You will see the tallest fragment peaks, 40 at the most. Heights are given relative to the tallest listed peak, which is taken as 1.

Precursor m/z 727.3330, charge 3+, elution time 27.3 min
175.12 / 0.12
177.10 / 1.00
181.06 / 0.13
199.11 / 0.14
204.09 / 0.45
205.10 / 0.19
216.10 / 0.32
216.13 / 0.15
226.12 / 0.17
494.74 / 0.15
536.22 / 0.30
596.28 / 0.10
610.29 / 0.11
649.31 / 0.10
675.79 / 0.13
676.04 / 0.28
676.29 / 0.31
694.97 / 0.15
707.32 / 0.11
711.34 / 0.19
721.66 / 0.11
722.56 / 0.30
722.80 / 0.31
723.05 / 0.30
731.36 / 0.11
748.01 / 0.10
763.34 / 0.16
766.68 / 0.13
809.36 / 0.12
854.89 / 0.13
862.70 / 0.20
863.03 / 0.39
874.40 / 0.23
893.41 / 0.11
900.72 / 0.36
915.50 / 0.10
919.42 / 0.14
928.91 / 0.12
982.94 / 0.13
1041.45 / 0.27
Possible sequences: {"SQQQSC[Carbamidomethyl]PTC[Carbamidomethyl]STSLLNGHFK": "low, 60%"}
Observed mass: 2178.977 Da
Fragment ions: [(216.10, "b_2"), (721.66, "precursor-NH3(3+)"), (731.36, "y_13(2+)"), (854.89, "y_15(2+)"), (915.50, "y_8"), (982.94, "y_17(2+)")]

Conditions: Proteolytic enzyme: trypsin. Peptide fragmentation: HCD.